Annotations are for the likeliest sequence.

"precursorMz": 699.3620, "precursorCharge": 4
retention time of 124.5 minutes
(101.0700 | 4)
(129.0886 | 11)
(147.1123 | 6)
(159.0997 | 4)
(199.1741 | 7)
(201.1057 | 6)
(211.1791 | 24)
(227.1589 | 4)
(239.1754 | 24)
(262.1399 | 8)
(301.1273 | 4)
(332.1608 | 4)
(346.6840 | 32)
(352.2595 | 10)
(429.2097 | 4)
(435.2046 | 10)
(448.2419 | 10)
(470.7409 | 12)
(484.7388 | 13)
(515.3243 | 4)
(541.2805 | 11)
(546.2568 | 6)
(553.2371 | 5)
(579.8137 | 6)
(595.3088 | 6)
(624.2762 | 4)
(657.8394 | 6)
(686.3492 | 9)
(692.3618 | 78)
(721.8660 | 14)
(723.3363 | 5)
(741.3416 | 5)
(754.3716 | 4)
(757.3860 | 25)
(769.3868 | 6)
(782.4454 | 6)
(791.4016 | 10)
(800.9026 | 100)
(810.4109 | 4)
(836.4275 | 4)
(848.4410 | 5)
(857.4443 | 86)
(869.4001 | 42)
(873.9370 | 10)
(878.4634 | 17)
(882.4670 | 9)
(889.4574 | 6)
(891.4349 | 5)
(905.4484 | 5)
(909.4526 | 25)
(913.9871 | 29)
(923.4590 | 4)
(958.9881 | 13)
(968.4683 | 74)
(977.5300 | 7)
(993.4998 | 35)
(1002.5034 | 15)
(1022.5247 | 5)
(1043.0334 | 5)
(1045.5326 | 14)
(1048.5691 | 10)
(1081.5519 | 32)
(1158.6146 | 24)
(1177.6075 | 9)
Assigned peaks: 147.1123 [y1] | 262.1399 [y2] | 448.2419 [y4] | 595.3088 [y5] | 692.3618 [y6] | 346.6840 [y6 2+] | 878.4634 [y8] | 977.5300 [y9] | 1048.5691 [y10] | 1177.6075 [y11] | 657.8394 [y12 2+] | 686.3492 [y13 2+] | 721.8660 [y14 2+] | 757.3860 [y15 2+] | 800.9026 [y16 2+] | 857.4443 [y17 2+] | 913.9871 [y18 2+] | 889.4574 [y26 3+] | 429.2097 [b5] | 754.3716 [b8] | 869.4001 [b9] | 435.2046 [b9 2+] | 968.4683 [b10] | 484.7388 [b10 2+] | 1081.5519 [b11] | 541.2805 [b11 2+] | 873.9370 [b18 2+] | 909.4526 [b19 2+] | 958.9881 [b20 2+] | 1002.5034 [b21 2+] | 848.4410 [y17-H2O 2+] | 993.4998 [b21-H2O 2+] | 1043.0334 [b22-H2O 2+] | 101.0700 [a2] | 332.1608 [internal PFS] | 546.2568 [internal PFSVD]
Best hit: GAGDKPIDDVIISAAGHEAVSVPFSVDK 99%
Chemical formula: C123H196N32O42; Backbone bonds with an ion: 21 of 27; Protein's organism: Heligmosomoides polygyrus; Observed mass: 2793.419 Da; Order not fixed by the main ion series: G1-A2, G3-K5, P6-D8, S25-V26

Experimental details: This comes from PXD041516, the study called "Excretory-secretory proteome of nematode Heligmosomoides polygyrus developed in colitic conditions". The sample derives from Heligmosomoides polygyrus bakeri. The sample: material: excretory-secretory products; time: L4 stage (6 days post infection). Proteins were cut into peptides with trypsin. MS/MS acquired on LTQ Orbitrap Elite.